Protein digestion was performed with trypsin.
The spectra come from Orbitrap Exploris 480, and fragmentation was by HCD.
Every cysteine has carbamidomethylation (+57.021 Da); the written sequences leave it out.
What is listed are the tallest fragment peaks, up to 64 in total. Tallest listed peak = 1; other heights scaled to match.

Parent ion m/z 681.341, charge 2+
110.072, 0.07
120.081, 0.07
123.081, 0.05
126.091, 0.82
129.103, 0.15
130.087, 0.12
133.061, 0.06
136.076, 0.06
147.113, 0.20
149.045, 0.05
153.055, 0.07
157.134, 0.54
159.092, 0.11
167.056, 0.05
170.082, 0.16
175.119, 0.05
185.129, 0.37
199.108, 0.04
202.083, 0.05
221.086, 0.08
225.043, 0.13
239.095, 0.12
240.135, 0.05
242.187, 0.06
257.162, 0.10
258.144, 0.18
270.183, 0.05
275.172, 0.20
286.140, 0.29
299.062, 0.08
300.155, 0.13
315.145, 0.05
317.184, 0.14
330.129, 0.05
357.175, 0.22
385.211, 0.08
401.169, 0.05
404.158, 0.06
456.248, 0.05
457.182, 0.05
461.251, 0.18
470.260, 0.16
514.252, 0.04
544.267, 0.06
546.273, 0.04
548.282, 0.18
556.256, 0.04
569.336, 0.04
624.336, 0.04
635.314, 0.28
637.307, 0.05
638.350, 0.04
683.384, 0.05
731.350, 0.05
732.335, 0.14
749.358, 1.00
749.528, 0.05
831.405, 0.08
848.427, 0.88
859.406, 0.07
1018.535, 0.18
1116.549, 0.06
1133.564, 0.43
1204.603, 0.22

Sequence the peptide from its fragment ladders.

The neutral mass of the precursor (m/z 681.341, 2+) is 1360.667 Da.

Stepping through the y ions from the C-terminus, beginning from water plus a proton (19.018):
y1 147.113: +128.095 = K
y2 275.172: +128.059 = Q
y3 461.251: +186.079 = W
y4 548.282: +87.031 = S
y5 635.314: +87.032 = S
y6 749.358: +114.044 = N
y7 848.427: +99.069 = V
Taking the last y ion from MH+ leaves 513.25 = a stretch of undetermined residues

Beginning at a proton (1.007), read the b ions from the N-terminus:
b2 185.129: +184.122 = perhaps A + L/I (order unknown)
b3 300.155: +115.026 = D
b 514.252: +214.097 = perhaps D + V (order unknown)

Sequence with mass gaps: {184.122}D{214.097}VNSSWQK.

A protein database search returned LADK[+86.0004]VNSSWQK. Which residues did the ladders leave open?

LA weighs 184.121, for the gap of 184.122.
K[+86.0004] weighs 214.095, for the gap of 214.097.
The peptide's calculated mass is 1360.662 Da.

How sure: secure
Fragment matches:
147.113: y1
275.172: y2
461.251: y3
548.282: y4
635.314: y5
749.358: y6
848.427: y7
185.129: b2
300.155: b3
514.252: b4
129.103: y1-H2O
130.087: y1-NH3
257.162: y2-H2O
258.144: y2-NH3
731.350: y6-H2O
732.335: y6-NH3
831.405: y7-NH3
157.134: a2
202.083: int. NS
315.145: int. WQ
330.129: int. DK[+86.0004]
401.169: int. ADK[+86.0004]
159.092: Imm-W